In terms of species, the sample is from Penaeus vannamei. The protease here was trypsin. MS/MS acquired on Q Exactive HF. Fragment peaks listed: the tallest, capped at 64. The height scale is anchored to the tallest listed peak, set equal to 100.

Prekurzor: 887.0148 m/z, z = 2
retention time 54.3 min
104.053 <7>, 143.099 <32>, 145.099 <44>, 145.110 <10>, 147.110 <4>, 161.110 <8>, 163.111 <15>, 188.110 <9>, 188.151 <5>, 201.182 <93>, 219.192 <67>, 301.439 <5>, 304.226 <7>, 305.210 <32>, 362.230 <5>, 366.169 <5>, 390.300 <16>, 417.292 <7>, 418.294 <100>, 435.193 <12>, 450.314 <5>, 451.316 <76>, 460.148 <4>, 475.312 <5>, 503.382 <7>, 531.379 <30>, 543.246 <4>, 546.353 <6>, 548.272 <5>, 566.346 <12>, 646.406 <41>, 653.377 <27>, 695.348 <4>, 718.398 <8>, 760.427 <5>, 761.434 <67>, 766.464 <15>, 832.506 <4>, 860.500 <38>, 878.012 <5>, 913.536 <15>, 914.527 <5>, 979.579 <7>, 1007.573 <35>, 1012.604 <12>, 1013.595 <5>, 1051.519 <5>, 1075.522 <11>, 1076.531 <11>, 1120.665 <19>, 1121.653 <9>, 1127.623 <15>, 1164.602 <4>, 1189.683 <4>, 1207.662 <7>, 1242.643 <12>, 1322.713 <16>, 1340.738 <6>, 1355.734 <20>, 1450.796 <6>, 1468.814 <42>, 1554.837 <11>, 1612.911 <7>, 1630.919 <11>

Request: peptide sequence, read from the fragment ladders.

Precursor record: m/z 887.0148 | charge 2+ | neutral mass 1772.015 Da.

y ions in order from the C-terminus, measured from water plus a proton (19.018):
y1 451.316: +432.298 = K(+304.21)
y2 566.346: +115.030 = D
y3 653.377: +87.031 = S
y4 766.464: +113.087 = L/I
y5 913.536: +147.072 = F
y6 1012.604: +99.068 = V
y7 1127.623: +115.019 = D
y8 1242.643: +115.020 = D
y9 1355.734: +113.091 = L/I
From the last y ion up to MH+: 417.29 = L/I with the terminal +304.21

Reading the b ions from the N-terminus, with a proton (1.007) as the start:
b1 418.294: +417.287 = L/I with the terminal +304.21
b2 531.379: +113.085 = L/I
b3 646.406: +115.027 = D
b4 761.434: +115.028 = D
b5 860.500: +99.066 = V
b6 1007.573: +147.073 = F
b7 1120.665: +113.092 = L/I
b9 1322.713: +202.048 = a gap (could be D + S, in either order)
Going from the last b ion to the whole peptide (MH+ minus water): 432.30 = K(+304.21)

Match = (itraq8)-LLDDVFLSDK(itraq8), mass (calc.) = 1772.018 Da. Caveat: nothing in these steps tells L from I.

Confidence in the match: 99%
Peak identities: {"intact tag": 305.21, "a(1)": 390.30, "b(1)": 418.29, "y(1)": 451.32, "a(2)": 503.38, "b(2)": 531.38, "y(2)": 566.35, "b(3)": 646.41, "y(3)": 653.38, "b(4)": 761.43, "y(4)": 766.46, "a(5)": 832.51, "b(5)": 860.50, "precursor-H2O²⁺": 878.01, "y(5)": 913.54, "a(6)": 979.58, "b(6)": 1007.57, "y(6)": 1012.60, "b(7)": 1120.67, "y(7)": 1127.62, "b(8)-H2O": 1189.68, "y(8)": 1242.64, "b(9)": 1322.71, "y(9)": 1355.73}